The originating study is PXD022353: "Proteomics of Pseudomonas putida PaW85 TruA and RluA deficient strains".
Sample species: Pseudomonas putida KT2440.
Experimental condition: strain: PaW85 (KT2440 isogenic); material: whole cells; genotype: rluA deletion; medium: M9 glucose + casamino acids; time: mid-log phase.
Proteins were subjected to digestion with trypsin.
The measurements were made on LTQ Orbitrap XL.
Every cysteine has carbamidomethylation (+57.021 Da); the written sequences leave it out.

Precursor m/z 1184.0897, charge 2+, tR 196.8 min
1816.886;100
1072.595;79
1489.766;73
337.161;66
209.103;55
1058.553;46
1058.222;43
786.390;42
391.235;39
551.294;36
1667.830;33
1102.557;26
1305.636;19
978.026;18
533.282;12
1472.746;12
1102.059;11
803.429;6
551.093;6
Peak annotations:
209.103	b2 +AH
337.161	b3 +Q
551.294	b5 +LT
1816.886	b17
1472.746	y13-NH3
533.282	b5-H2O
Assignment: AHQLTPDDPAVLDSLGWVNYR (fairly confident, 90%)
Elemental formula: C106H159N29O33 | Bond coverage: 4 of 20 | Observed mass: 2366.165 Da